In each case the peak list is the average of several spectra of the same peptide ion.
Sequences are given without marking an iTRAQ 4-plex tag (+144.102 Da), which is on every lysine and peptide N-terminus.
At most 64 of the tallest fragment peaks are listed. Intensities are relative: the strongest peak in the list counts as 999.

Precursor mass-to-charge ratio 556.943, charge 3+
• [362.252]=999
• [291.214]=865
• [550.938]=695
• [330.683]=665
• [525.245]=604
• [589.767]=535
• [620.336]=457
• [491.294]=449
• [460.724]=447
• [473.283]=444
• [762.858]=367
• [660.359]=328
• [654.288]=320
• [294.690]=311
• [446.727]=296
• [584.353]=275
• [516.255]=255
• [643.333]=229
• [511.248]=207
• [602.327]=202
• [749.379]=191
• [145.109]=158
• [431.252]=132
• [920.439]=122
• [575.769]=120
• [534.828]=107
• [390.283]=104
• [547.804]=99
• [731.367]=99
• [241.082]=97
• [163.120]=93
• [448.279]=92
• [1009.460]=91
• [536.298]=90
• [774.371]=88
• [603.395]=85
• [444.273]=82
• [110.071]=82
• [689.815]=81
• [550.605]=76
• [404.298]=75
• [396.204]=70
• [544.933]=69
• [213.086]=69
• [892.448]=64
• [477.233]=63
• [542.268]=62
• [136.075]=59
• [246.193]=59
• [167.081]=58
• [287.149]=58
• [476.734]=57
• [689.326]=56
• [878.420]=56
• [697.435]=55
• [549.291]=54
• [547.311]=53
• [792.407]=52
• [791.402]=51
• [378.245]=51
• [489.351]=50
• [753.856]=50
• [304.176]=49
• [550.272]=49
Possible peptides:
- FRPDMEEEEAK [firm, 99%]
Bond coverage: 9 of 10 | Stretches of unproven order: P3-D4
Labelled peaks: tag ion 145.109, internal PD 213.086, y1 291.214, b4^2 330.683, y2 362.252, b5^2 396.204, b2-17 431.252, b2 448.279, b6^2 460.724, y3-18 473.283, y3 491.294, b7^2 525.245, prec-18^3 550.938, b8^2 589.767, y4-18 602.327, y4 620.336, b4-17 643.333, b9^2 654.288, b4 660.359, y10^2 689.326, y5-18 731.367, y5 749.379, b5-17 774.371, b5 791.402, b5+i 792.407, y6 878.420, a6 892.448, b6 920.439, y7 1009.460

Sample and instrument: The sample comes from Plasmodium falciparum. The spectra were recorded with HCD fragmentation.